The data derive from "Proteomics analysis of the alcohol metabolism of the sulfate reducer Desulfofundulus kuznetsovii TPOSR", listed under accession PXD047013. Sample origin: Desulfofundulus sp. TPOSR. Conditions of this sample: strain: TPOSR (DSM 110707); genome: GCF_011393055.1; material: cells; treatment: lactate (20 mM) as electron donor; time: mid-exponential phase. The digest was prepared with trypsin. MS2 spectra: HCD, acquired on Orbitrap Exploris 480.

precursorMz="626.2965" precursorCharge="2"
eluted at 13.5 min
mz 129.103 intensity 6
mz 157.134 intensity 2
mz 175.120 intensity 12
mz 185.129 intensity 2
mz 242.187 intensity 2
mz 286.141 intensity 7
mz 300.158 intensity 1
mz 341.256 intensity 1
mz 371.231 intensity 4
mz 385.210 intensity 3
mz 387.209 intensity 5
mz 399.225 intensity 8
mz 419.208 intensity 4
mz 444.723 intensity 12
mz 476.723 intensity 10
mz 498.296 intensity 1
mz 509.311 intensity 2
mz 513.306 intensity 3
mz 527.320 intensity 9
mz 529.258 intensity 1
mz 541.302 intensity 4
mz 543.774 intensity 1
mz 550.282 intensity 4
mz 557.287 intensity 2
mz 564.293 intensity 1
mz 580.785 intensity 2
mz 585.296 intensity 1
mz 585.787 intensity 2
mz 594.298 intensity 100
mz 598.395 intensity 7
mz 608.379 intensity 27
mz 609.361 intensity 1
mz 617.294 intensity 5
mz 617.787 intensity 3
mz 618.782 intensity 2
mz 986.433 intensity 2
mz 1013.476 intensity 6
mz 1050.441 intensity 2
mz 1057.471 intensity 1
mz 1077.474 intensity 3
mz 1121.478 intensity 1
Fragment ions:
175.120  y1
419.208  y6^2
476.723  y7^2
185.129  b2
300.158  b3
1077.474  b9
387.209  y6-CH4SO^2
444.723  y7-CH4SO^2
1050.441  y8-NH3
1121.478  y9-NH3
1013.476  b9-CH4SO
157.134  a2
594.298  parent-CH4SO^2
617.294  parent-H2O^2
617.787  parent-NH3^2
Candidate: LADDRM[Oxidation]MIDR - toss-up, 55%; LADDRMM[Oxidation]IDR - toss-up, 45%
The peaks do not settle the modification site.
Measured neutral mass: 1250.578 Da